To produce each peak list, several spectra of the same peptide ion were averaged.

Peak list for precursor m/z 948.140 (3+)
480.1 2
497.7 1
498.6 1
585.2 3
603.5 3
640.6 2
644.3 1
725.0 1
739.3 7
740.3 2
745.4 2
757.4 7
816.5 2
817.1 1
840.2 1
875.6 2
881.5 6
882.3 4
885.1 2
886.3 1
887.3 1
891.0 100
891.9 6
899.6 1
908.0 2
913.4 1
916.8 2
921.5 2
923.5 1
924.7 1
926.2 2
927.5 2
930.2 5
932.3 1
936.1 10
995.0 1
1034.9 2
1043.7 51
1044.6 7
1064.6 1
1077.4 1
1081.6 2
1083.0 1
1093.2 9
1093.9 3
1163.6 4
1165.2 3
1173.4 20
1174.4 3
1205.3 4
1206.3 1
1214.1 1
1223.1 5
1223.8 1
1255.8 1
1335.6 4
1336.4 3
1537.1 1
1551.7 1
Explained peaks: 603.5 is y10++, 739.3 is b7-H2O, 740.3 is b7-H2O isotope, 757.4 is b7, 881.5 is y16++, 891.0 is y24+++, 1043.7 is y19++, 1093.2 is y20++, 1173.4 is y21++, 1335.6 is y24++
Peptide matches:
1) ATPEVC[+57.0215]VPLNPDTGSVPLIHPEQTDR [90%]
Modified residues: carbamidomethylation on C6
Calculated monoisotopic mass: 2841.3967 Da
Share of listed intensity explained: 64%
Stretches of unproven order: A1-T2, P3-V5, P8-N10, P11-V16, P17-R26

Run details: The sample was taken from Schizosaccharomyces pombe. How were the ions fragmented? By CID. Fragment tolerance: 0.5 m/z.